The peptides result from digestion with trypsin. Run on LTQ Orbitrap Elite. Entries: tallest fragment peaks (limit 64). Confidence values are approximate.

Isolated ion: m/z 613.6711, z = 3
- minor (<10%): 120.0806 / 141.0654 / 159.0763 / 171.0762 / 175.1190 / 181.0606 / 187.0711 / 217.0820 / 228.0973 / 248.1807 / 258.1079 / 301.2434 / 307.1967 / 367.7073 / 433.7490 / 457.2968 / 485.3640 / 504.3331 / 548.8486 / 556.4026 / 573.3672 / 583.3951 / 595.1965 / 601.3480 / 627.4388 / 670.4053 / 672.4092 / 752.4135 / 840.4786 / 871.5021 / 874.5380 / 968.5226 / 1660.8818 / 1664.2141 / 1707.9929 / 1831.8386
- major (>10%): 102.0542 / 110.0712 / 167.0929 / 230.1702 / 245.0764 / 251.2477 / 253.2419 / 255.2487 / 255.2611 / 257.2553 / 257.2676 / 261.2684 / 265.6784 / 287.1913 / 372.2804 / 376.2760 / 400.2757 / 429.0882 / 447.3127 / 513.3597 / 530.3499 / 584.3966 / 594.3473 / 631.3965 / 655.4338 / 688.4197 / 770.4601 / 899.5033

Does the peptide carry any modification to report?
Yes, as follows: a TMT 6/10/11-plex tag on the N-terminus, oxidation on M12 and a TMT 6/10/11-plex tag on K14.

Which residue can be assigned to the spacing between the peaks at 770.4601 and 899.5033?
The distance between the peaks is 129.0432, which fits the residue mass of glutamate (E), 129.0426.

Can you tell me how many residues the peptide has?
Peptide length = 14 residues.

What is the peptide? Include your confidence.
1. (tmt)-GILAADESTGTM(ox)AK(tmt) - confident

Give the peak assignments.
770.4601,b6
584.3966,b4
447.3127,y2
230.1702,cleaved tag
513.3597,b3
376.2760,y1
400.2757,b2
655.4338,b5
688.4197,y5-CH4SO
372.2804,a2
899.5033,b7
530.3499,y3-CH4SO
594.3473,y3
102.0542,Imm-E
245.0764,DE internal
287.1913,b1
631.3965,y4-CH4SO
187.0711,AD internal
217.0820,ES internal
159.0763,TG internal
556.4026,a4
485.3640,a3
752.4135,y5
367.7073,y5-H2O++
258.1079,AAD internal
871.5021,a7
627.4388,a5
968.5226,b8-H2O
141.0654,TG-H2O internal